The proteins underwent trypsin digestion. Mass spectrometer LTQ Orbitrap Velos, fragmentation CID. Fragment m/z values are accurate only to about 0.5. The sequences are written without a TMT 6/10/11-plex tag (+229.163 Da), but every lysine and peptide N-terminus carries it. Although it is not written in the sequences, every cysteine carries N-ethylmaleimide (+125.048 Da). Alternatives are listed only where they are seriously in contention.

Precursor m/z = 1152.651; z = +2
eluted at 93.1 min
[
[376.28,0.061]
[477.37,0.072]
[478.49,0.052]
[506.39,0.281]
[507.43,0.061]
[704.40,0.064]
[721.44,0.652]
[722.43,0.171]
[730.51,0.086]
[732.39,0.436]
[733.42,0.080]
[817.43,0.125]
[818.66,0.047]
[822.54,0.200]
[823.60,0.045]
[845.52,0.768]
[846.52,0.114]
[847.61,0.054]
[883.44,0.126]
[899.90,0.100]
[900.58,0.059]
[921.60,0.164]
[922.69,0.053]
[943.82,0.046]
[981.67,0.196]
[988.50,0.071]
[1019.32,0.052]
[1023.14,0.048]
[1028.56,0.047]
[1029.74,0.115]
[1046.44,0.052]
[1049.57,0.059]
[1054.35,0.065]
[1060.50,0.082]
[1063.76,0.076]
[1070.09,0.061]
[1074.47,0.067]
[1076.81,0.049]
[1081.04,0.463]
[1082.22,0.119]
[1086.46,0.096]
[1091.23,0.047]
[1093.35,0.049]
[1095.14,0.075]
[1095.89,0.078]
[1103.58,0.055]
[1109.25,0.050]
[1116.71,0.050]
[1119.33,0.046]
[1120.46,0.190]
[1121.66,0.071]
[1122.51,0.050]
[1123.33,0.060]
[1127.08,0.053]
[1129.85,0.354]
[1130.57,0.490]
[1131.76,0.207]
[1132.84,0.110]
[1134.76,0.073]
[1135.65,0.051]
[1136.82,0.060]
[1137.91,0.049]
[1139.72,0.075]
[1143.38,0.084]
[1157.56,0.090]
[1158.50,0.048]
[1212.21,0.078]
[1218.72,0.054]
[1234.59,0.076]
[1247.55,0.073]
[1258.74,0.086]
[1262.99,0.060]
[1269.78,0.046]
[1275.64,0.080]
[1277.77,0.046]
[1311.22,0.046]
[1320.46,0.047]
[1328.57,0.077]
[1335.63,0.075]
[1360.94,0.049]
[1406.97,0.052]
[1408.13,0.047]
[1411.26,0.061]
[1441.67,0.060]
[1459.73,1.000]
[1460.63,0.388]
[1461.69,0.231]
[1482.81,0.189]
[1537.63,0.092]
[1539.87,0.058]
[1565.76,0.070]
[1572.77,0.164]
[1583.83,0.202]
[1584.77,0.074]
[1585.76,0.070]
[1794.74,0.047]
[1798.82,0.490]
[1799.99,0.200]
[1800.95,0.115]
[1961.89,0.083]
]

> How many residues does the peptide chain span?
Peptide length = 16 residues.

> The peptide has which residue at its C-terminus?
Lysine, symbol K.

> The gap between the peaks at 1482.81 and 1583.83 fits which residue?
Gap of 101.02 observed, consistent with residue mass 101.05 for threonine (T).

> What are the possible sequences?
{"LYPELPSQPEVTPFTK": "almost certain, 99%"}

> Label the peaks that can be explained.
y1 at 376.28; y2 at 477.37; b2 at 506.39; b2 isotope at 507.43; y4 at 721.44; y4 isotope at 722.43; y11++ at 730.51; b4 at 732.39; b4 isotope at 733.42; a5 at 817.43; y5 at 822.54; y5 isotope at 823.60; b5 at 845.52; b5 isotope at 846.52; y14++ at 899.90; y6 at 921.60; y6 isotope at 922.69; y15++ at 981.67; b7 at 1029.74; b8-H2O at 1139.72; b8 at 1157.56; b8 isotope at 1158.50; y9-NH3 at 1258.74; y9 at 1275.64; y11 at 1459.73; y11 isotope at 1460.63; b11 at 1482.81; b12-H2O at 1565.76; y12 at 1572.77; b12 at 1583.83; b12 isotope at 1584.77; y14 at 1798.82; y14 isotope at 1799.99; y15 at 1961.89

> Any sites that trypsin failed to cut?
No.

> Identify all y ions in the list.
y1, y2, y4, y5, y6, y9, y11, y12, y14 and y15.

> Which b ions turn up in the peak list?
b2, b4, b5, b7, b8, b11 and b12.

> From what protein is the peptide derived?
Ectopic P granules protein 5 homolog (Epg5, Q80TA9), residues 237 to 252.